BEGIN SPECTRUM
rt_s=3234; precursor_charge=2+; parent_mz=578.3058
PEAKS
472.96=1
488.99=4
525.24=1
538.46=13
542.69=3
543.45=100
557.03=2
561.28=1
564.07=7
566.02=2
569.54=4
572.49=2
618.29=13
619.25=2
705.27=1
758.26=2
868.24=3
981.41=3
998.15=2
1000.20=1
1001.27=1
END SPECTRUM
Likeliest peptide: [+229.1629]-C[+57.0215]LDSYLR, probability 0.99
Modifications: a TMT 6/10/11-plex tag on the N-terminus and carbamidomethylation on C1
Monoisotopic mass: 1154.5957 Da
Error: +1.2 ppm
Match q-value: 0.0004
Source protein: Activating signal cointegrator 1 complex subunit 2 (ASCC2, Q9H1I8)
Protein positions: 90-96
Species: Homo sapiens
Neutral mass: 1154.597 Da
Order taken from the database: C1-D3
Fragment ions: 538.46 (y(4)), 618.29 (b(3)), 619.25 (b(3) isotope), 705.27 (b(4)), 868.24 (b(5)), 981.41 (b(6))

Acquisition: Source species: Homo sapiens. Experimental condition: run type: fraction series; material: hiPSC-derived pancreatic endocrine cells and adult pancreatic islets (mixed in TMT pool); extract: basic pH reversed-phase peptide fraction. Protein digestion was performed with trypsin. Precursors were fragmented using CID; instrument: Orbitrap Fusion. Fragments were measured at unit resolution, so match them within 0.5 m/z.